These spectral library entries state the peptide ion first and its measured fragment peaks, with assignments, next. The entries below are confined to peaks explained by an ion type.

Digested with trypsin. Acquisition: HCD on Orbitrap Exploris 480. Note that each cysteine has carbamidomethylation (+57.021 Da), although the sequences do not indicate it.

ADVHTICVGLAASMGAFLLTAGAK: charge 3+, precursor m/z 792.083
110.0713  70 = H immonium
120.0807  239 = F immonium
129.1022  125 = y1-H2O
130.0864  40 = y1-NH3
133.0429  42 = C(cam) immonium
143.0814  81 = internal-AA
143.1176  63 = internal-GL-CO
147.1129  103 = y1
159.0764  41 = a2
171.1129  78 = internal-GL
185.1283  48 = internal-LA
189.0693  32 = internal-MG
191.0851  64 = internal-SM-CO
197.1286  33 = internal-TI-H2O
200.1394  39 = y2-H2O
201.1236  34 = y2-NH3
212.1033  114 = b4^2
215.1393  46 = internal-TI
218.1502  54 = y2
219.0801  39 = internal-SM
230.1139  67 = internal-AAS
242.1502  71 = internal-GLA
260.1075  55 = internal-CV
261.1601  30 = internal-FL
275.1718  155 = y3
276.1019  52 = internal-SMG
276.1337  53 = internal-GAF
317.1278  31 = internal-CVG
346.2088  195 = y4
347.1385  40 = internal-ASMG
389.2171  66 = internal-GAFL
399.1849  44 = b7^2
423.1974  53 = b4
447.2562  349 = y5
448.7177  30 = b8^2
477.2289  298 = b9^2
506.2343  51 = b5-H2O
524.2449  109 = b5
533.7708  282 = b10^2
560.2858  33 = b11-H2O^2
560.3395  300 = y6
569.2887  178 = b11^2
604.8098  62 = b12^2
619.3187  118 = b6-H2O
637.3311  138 = b6
639.3190  65 = b13-H2O^2
673.4248  260 = y7
769.3673  51 = a7
797.3600  201 = b7
820.4927  391 = y8
891.5302  219 = y9
896.4282  190 = b8
935.4357  50 = b9-H2O
948.5508  999 = y10
953.4504  881 = b9
1066.5342  321 = b10
1079.5905  241 = y11
1137.5725  136 = b11
1166.6230  297 = y12
1208.6072  73 = b12
1219.6493  31 = y13-H2O
1237.6631  136 = y13
1277.6316  106 = b13-H2O
1295.6440  32 = b13
1308.6968  79 = y14
ID confidence: 99%

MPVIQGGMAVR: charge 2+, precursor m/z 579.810
158.0924  56 = y1-NH3
175.1188  536 = y1
201.1057  157 = a2
229.1008  183 = b2
310.1591  55 = b3-H2O
310.2126  162 = internal-PVI
328.1689  590 = b3
413.2586  58 = a4
438.2716  49 = internal-PVIQ
441.2529  56 = b4
514.2894  171 = y10^2
533.2856  77 = y5
590.3075  639 = y6
701.3385  141 = y7-NH3
718.3658  913 = y7
831.4498  999 = y8
930.5146  556 = y9
1027.5717  278 = y10
ID confidence: 99%

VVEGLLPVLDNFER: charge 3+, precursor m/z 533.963
120.0808  165 = F immonium
143.1181  45 = internal-GL-CO
169.1336  357 = internal-PV-CO
171.1130  38 = internal-GL
171.1492  417 = a2
175.1188  232 = y1
187.0714  138 = internal-EG
197.1286  167 = internal-PV
199.1443  213 = b2
201.1235  285 = internal-VE-CO
211.1446  45 = internal-LP
229.1187  248 = internal-VE
282.1458  35 = internal-EGL-H2O
284.1977  52 = internal-GLL
286.1390  71 = internal-VEG
287.1360  36 = y2-NH3
300.1557  266 = internal-EGL
304.1618  67 = y2
310.2128  40 = internal-LPV
385.2084  114 = b4
399.2237  162 = internal-VEGL
413.2394  112 = internal-EGLL
425.2402  88 = internal-PVLD
434.2030  33 = y3-NH3
451.2306  111 = y3
470.2974  104 = a5
495.2570  105 = y8^2
498.2924  253 = b5
548.2455  77 = y4-NH3
565.2723  472 = y4
583.3806  91 = a6
611.3754  266 = b6
663.2745  45 = y5-NH3
680.2993  708 = y5
708.4285  57 = b7
776.3611  51 = y6-NH3
793.3831  999 = y6
892.4519  265 = y7
972.4787  42 = y8-NH3
989.5050  612 = y8
ID confidence: 99%

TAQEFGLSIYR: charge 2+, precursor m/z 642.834
120.0807  289 = F immonium
136.0756  105 = Y immonium
143.1176  55 = internal-GL-CO
145.0970  514 = a2
155.0813  27 = b2-H2O
158.0924  49 = y1-NH3
171.1127  53 = internal-GL
173.0921  311 = b2
173.1284  105 = internal-LS-CO
175.1189  283 = y1
183.1127  47 = internal-LS-H2O
200.1031  112 = internal-AQ
201.1236  112 = internal-LS
230.1137  98 = internal-QE-CO
240.0983  99 = internal-QE-H2O
240.1334  24 = internal-GLS-H2O
258.1089  215 = internal-QE
258.1446  44 = internal-GLS
283.1418  49 = b3-H2O
301.1507  162 = b3
321.1555  75 = y2-NH3
329.1455  40 = internal-AQE
338.1825  134 = y2
402.1981  26 = a4
405.1752  38 = internal-QEF
412.1817  32 = b4-H2O
430.1931  84 = b4
451.2667  91 = y3
538.2983  458 = y4
547.7850  324 = y9-H2O^2
651.3820  193 = y5
708.4033  927 = y6
838.4482  26 = y7-NH3
855.4715  999 = y7
966.5084  78 = y8-H2O
984.5198  743 = y8
1094.5643  27 = y9-H2O
1095.5480  182 = y9-NH3
1112.5729  328 = y9
ID confidence: 99%